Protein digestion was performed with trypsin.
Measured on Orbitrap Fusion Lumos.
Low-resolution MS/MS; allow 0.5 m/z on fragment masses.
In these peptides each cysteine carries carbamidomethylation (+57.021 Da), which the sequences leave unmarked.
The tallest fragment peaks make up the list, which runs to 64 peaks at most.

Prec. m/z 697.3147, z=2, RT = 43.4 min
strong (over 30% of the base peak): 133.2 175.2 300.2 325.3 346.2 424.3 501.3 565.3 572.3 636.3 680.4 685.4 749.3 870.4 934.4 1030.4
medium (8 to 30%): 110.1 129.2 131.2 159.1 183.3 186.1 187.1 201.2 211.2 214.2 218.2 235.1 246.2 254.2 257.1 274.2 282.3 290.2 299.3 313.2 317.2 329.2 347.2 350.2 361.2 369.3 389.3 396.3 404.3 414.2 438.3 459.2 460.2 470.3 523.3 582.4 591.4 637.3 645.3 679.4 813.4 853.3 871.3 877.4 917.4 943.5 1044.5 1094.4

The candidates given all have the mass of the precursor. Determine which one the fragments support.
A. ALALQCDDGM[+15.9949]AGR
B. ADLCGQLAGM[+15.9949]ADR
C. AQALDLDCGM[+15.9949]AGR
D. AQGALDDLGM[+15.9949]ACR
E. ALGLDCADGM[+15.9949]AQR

ADLCGQLAGM[+15.9949]ADR (B). Series b and y, matched ions: 2 for A, 13 for B, 1 for C, 2 for D and 3 for E.

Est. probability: 0.99
Peak assignments: 159.1 a2; 175.2 y1; 187.1 b2; 290.2 y2; 300.2 b3; 361.2 y3; 460.2 b4; 565.3 y5; 636.3 y6; 637.3 y6 iso1; 645.3 b6; 749.3 y7; 877.4 y8; 934.4 y9; 1094.4 y10